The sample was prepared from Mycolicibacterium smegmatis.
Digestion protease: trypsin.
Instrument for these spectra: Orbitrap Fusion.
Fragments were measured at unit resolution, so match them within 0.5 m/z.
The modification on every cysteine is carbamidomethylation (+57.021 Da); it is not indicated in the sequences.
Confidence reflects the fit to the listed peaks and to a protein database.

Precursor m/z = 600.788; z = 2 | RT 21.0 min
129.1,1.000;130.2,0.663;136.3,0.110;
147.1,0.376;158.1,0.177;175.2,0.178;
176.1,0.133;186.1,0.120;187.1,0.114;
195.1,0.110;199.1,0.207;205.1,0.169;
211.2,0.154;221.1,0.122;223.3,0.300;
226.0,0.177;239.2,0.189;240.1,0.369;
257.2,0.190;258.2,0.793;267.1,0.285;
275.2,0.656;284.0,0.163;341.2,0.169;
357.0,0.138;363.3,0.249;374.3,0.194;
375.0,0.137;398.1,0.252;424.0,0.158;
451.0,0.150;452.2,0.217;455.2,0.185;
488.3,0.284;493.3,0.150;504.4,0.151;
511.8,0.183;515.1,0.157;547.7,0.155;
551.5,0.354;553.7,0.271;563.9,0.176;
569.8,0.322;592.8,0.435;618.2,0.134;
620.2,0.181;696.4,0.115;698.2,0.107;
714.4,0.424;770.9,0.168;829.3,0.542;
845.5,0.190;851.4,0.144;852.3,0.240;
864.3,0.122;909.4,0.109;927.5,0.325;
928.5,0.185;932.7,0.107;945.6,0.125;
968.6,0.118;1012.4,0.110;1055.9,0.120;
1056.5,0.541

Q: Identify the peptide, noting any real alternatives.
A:
  GM[Oxidation]LHQLDDQK (99%)

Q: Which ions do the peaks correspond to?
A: 129.1 y1-H2O, 147.1 y1, 205.1 b2, 257.2 y2-H2O, 275.2 y2, 455.2 b4, 592.8 prec-NH3++, 618.2 y5, 696.4 b6, 909.4 b8-NH3

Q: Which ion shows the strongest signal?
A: That's y1-H2O at m/z 129.1, in other words the last residue (K), charge 1+ after loss of water.